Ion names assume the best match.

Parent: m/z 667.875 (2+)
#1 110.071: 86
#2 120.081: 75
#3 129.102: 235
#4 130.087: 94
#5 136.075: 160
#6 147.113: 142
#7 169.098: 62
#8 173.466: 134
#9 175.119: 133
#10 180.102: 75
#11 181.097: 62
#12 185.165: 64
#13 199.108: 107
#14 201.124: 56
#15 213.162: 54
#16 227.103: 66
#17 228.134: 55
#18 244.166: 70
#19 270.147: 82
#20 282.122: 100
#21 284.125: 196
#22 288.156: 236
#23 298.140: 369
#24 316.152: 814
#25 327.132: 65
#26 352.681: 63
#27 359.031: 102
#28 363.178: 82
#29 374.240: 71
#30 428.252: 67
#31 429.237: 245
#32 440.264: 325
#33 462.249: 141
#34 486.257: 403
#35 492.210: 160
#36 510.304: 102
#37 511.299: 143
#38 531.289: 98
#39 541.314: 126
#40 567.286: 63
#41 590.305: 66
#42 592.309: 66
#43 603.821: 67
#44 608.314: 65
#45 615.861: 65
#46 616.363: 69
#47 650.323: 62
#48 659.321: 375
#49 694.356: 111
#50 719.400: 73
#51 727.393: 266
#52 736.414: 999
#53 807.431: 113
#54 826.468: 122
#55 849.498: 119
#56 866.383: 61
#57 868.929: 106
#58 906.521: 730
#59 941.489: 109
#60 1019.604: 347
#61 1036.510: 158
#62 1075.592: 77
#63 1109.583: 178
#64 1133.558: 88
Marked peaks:
ion	m/z
y1	147.113
y3	374.240
y4	511.299
y6	736.414
y7	849.498
y8	906.521
y9	1019.604
y9²⁺	510.304
b3	316.152
b4	429.237
b5	486.257
y1-H2O	129.102
y1-NH3	130.087
b3-H2O	298.140
b8-NH3	807.431
a3	288.156
internal VL-CO	185.165
internal TV	201.124
internal VL	213.162
internal VQ	228.134
internal PQH	363.178
internal PQHV	462.249
internal PQHVQ	590.305
imm. H	110.071
Proposed peptide: (fo)-STVLGLPQHVQK
Est. probability: 0.85
Bonds covered: 7 of 11
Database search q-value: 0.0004
Source protein: NHS-like protein 3 (NHSL3, Q9P206)
Location: 161-172
Neutral mass: 1333.735 Da
Residues the ladder does not order: S1-V3, P7-Q8, V10-Q11

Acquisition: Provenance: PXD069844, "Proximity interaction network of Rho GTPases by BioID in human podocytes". Organism(s): Homo sapiens. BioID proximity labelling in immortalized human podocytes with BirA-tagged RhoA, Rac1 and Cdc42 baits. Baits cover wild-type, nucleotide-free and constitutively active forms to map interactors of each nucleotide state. The sample: material: immortalized podocytes, streptavidin pulldown; treatment: BioID bait Rac1; genotype: nucleotide-free mutant. The enzyme used for digestion was trypsin. Mass spectrometer used: Orbitrap Fusion.